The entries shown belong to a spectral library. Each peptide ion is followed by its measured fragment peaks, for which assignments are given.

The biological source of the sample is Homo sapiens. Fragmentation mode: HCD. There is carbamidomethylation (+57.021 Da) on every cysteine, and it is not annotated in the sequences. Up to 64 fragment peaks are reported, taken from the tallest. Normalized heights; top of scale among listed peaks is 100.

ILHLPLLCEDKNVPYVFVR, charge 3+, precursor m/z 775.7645
120.080 11 [imm F];
129.101 23;
147.112 7;
159.091 5;
173.127 8;
175.118 15 [y1];
183.148 13 [int LP-CO];
191.117 7;
199.179 18 [a2];
201.122 7;
211.143 17 [int LP];
219.111 8;
223.154 32 [int LH-CO];
226.117 9;
227.174 8 [b2];
244.127 8 [int DK];
251.148 45 [int LH];
279.143 6;
291.164 5;
324.226 11 [int LPL];
346.222 8 [b3-H2O];
348.153 5;
364.232 90 [b3];
390.721 5 [y6++];
392.226 6;
405.105 5 [int CED];
421.253 9 [y3];
436.742 6;
449.320 6 [a4];
477.315 15 [b4];
484.255 5 [int PLLC];
520.320 5 [y4];
683.384 6 [y5];
728.324 7 [int PLLCED];
732.927 6;
733.428 8;
739.429 5;
747.932 6;
748.434 9;
763.872 5;
780.435 100 [y6];
819.912 9 [y13++];
856.416 5;
872.478 11;
876.956 5;
879.503 20 [y7];
890.504 8;
916.469 6 [y15-NH3++];
924.981 39 [y15++];
952.448 6;
959.509 8;
960.509 8;
970.456 8;
981.523 8 [y16++];
989.572 9;
993.544 23 [y8];
1069.527 9;
1072.593 5;
1073.596 6;
1103.560 5;
1121.638 10 [y9];
1236.664 8 [y10];
1365.705 7 [y11];
1525.735 12 [y12]
Probability correct: 0.99

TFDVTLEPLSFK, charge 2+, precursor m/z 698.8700
101.072 13;
102.055 9 [imm E];
103.055 4;
104.053 7;
110.072 24;
120.081 77 [imm F];
122.071 6;
129.102 25 [y1-H2O];
130.087 11 [y1-NH3];
136.076 30;
143.118 7;
147.113 17 [y1];
157.133 4;
159.092 6;
167.081 3;
169.097 6;
171.113 6;
173.128 9 [int VT-CO];
175.119 16;
176.107 6;
177.102 8;
183.113 3 [int VT-H2O];
183.149 9 [int PL-CO];
185.128 4;
185.165 7;
187.071 6;
187.108 14;
187.144 8 [int TL-CO];
197.129 7 [int TL-H2O];
199.144 6;
201.123 13 [int VT];
203.121 3;
211.144 9 [int PL];
212.103 9;
215.140 9 [int TL];
221.128 100 [a2];
228.135 6;
230.077 9;
231.115 3 [b2-H2O];
249.122 23 [b2];
263.103 9 [int FD];
280.165 3 [int PLS-H2O];
283.142 6;
292.131 3;
294.180 9 [y2];
298.140 5 [int DVT-H2O];
298.176 10 [int PLS];
316.151 7 [int DVT];
364.150 38 [b3];
381.215 15 [y3];
573.337 10 [y5-H2O];
591.350 51 [y5];
686.418 6;
702.378 8 [y6-H2O];
720.393 9 [y6];
738.355 9;
785.483 6;
833.473 7 [y7];
851.453 6;
917.489 6 [y8-NH3];
934.527 18 [y8];
982.498 6;
1033.584 6 [y9];
1148.610 9 [y10]
Probability correct: 0.99

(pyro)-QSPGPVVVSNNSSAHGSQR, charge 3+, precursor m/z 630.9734
110.071 4 [imm H];
155.081 13 [int PG];
169.133 23 [int PV-CO];
171.149 8 [int VV-CO];
175.119 5 [y1];
195.088 8 [int HG];
197.128 14 [int PV];
199.144 7 [int VV];
222.087 5;
226.154 4;
239.114 33;
252.134 6 [int PGP];
254.150 5 [int GPV];
289.161 13;
292.647 6 [y5++];
296.197 9 [int PVV];
323.207 44;
325.222 5;
351.202 26 [int PGPV];
352.198 18;
353.146 6 [b4];
353.211 4;
369.212 13;
390.207 4 [y3];
415.197 6 [y8++];
422.275 8;
447.230 30 [y4];
450.269 19 [int PGPVV];
468.281 6;
472.222 5 [y9++];
513.593 50;
520.730 4 [y10-NH3++];
529.241 12 [y10++];
549.264 21 [b6];
549.341 6 [int PGPVVV];
551.261 6;
559.275 5;
563.750 6 [y11-H2O++];
564.246 11 [y11-NH3++];
564.951 93 [y17+++];
572.757 82 [y11++];
580.258 6;
584.289 26 [y5];
604.767 5;
613.286 10 [y12-H2O++];
613.779 15 [y12-NH3++];
618.966 5;
622.291 100 [y12++];
648.333 6 [b7];
655.325 12 [y6];
662.818 6 [y13-H2O++];
663.314 15 [y13-NH3++];
671.825 90 [y13++];
721.358 15 [y14++];
742.357 19 [y7];
769.884 15 [y15++];
798.397 24 [y16++];
829.390 15 [y8];
909.369 29;
943.433 10 [y9];
1022.452 35;
1057.491 6;
1144.509 23 [y11];
1243.573 7 [y12]
Probability correct: 0.99

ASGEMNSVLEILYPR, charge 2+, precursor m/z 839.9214
119.425 13;
121.600 15;
272.171 76 [y2];
301.048 22;
363.146 20;
435.232 95 [y3];
548.315 29 [y4];
574.208 21;
583.674 26;
661.410 26 [y5];
723.242 22;
784.004 24;
784.362 23;
790.446 30 [y6];
805.835 25;
903.524 100 [y7];
1002.582 78 [y8];
1050.525 28;
1089.630 67 [y9];
1138.155 26;
1203.687 66 [y10];
1334.730 33 [y11];
1542.141 25
Probability correct: 0.99

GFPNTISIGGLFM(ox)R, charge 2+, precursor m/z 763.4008
120.082 12 [imm F];
136.077 6;
167.083 6;
173.130 7;
175.120 10 [y1];
177.104 19 [a2];
184.110 7 [int PN-CO];
205.099 5 [b2];
210.187 5;
212.105 59 [int PN];
216.100 5 [int NT];
269.126 7;
285.158 5;
295.143 38 [int PNT-H2O];
313.153 60 [int PNT];
330.181 4;
380.233 4;
381.217 8;
382.213 6;
398.245 10;
405.227 4 [y7++];
408.227 17;
409.219 5;
426.240 12 [int PNTI];
469.229 6 [y3];
477.250 5;
489.248 5 [a5];
495.259 10;
496.255 5;
513.271 7 [int PNTIS];
517.246 8 [b5];
546.801 11 [y10-H2O++];
575.336 9 [y5-CH4SO];
582.313 4 [y4];
590.333 4;
602.332 4;
608.347 6;
612.315 8 [b6-H2O];
620.352 9;
620.846 9;
629.356 10 [y12-CH4SO++];
629.853 14 [y12-CH4SO++ M+1];
630.344 13;
632.356 42 [y6-CH4SO];
639.334 16 [y5];
652.350 21 [y12-H2O++];
652.849 27 [y12-NH3++];
661.356 33 [y12++];
661.854 42 [y12++ M+1];
696.355 71 [y6];
745.443 17 [y7-CH4SO];
809.439 26 [y7];
832.473 75 [y8-CH4SO];
896.472 100 [y8];
945.561 23 [y9-CH4SO];
1009.557 35 [y9];
1046.607 16 [y10-CH4SO];
1110.610 20 [y10];
1112.629 7;
1160.655 10 [y11-CH4SO];
1224.649 12 [y11];
1257.710 5 [y12-CH4SO];
1321.703 6 [y12];
1322.701 6 [y12 M+1]
Probability correct: 0.99